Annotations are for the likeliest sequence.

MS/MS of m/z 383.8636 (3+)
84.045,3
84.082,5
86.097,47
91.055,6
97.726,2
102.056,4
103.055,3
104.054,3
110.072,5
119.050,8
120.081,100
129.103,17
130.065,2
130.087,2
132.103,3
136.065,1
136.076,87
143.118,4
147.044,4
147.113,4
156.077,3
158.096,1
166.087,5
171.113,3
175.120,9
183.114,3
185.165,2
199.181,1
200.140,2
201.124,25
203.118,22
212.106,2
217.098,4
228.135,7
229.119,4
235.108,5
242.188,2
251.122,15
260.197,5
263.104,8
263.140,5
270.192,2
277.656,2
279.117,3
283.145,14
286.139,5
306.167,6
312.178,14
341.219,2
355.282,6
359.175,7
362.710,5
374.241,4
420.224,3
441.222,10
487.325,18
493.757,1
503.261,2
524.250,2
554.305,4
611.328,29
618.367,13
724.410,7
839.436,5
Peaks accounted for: 175.12: y1 +R, 312.18: y2 +H, 441.22: y3 +E, 554.31: y4 +L, 277.66: y4^2, 611.33: y5 +G, 306.17: y5^2, 724.41: y6 +L, 362.71: y6^2, 839.44: y7 +D, 420.22: y7^2, 493.76: y8^2 +F, 283.15: a2, 143.12: int(LG-CO), 171.11: int(LG), 201.12: int(DL-CO), 229.12: int(DL), 235.11: int(FD-CO), 263.10: int(FD), 286.14: int(DLG), 84.05: imm. E-H2O, 86.10: imm. L/I, 102.06: imm. E, 110.07: imm. H, 120.08: imm. F, 136.08: imm. Y
Suggested sequence: YFDLGLEHR
Assignment confidence: 99%
Mods: none; Elemental formula: C53H76N14O15; Calculated monoisotopic mass: 1148.5615 Da; Explained intensity: 68%; From protein: Isocitrate dehydrogenase [NADP] (NEMVEDRAFT_v1g205753, A7S2F7); Protein positions: 24-32; Protein's organism: Nematostella vectensis

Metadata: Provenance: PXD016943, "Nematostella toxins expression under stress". Material from Nematostella vectensis was analysed. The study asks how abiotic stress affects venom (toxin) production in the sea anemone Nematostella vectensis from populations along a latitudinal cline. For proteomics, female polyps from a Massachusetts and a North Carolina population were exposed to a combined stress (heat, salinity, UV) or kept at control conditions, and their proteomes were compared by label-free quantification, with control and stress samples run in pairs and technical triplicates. The sample: material: whole polyps (3 females pooled); strain: North Carolina population; treatment: control (20 °C, normal conditions). The proteins underwent trypsin digestion. Instrument: Q Exactive (fragmentation by HCD).